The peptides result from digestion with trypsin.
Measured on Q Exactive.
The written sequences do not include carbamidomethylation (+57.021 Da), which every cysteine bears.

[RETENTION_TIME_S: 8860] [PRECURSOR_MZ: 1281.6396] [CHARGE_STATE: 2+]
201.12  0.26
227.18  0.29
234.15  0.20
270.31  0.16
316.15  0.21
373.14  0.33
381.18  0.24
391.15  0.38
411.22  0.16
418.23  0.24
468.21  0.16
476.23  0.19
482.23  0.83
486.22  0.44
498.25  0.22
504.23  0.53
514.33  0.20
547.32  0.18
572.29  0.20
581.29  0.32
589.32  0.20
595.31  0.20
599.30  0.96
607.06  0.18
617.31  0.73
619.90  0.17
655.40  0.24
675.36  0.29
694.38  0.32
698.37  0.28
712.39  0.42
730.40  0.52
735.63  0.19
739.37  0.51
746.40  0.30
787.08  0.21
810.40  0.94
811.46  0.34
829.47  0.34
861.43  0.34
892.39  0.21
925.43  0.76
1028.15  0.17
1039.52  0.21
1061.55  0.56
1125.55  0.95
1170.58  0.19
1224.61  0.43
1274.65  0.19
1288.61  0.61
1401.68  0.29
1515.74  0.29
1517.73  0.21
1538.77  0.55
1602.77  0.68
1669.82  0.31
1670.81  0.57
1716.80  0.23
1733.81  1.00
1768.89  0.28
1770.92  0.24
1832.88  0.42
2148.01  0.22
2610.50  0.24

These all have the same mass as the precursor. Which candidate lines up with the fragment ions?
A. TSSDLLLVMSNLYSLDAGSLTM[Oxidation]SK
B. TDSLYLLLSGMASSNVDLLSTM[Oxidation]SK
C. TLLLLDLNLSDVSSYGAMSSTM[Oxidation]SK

Choice A, TSSDLLLVMSNLYSLDAGSLTM[Oxidation]SK. Matched b and y ions by option: 19 for A, 3 for B and 3 for C.

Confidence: near certain
Interpreted peaks: 234.15 = y2+; 381.18 = y3+; 482.23 = y4+; 595.31 = y5+; 739.37 = y7+; 810.40 = y8+; 925.43 = y9+; 1125.55 = y11+; 1288.61 = y12+; 1401.68 = y13+; 1515.74 = y14+; 1602.77 = y15+; 1733.81 = y16+; 1832.88 = y17+; 391.15 = b4+; 504.23 = b5+; 617.31 = b6+; 730.40 = b7+; 829.47 = b8+; 418.23 = y4-CH4SO+; 675.36 = y7-CH4SO+; 746.40 = y8-CH4SO+; 861.43 = y9-CH4SO+; 1061.55 = y11-CH4SO+; 1224.61 = y12-CH4SO+; 1538.77 = y15-CH4SO+; 1669.82 = y16-CH4SO+; 1768.89 = y17-CH4SO+; 373.14 = b4-H2O+; 486.22 = b5-H2O+; 599.30 = b6-H2O+; 712.39 = b7-H2O+; 811.46 = b8-H2O+; 476.23 = a5+; 589.32 = a6+; 201.12 = SL internal; 227.18 = LL internal; 316.15 = SDL internal; 1670.81 = y16-CH4SO+ iso1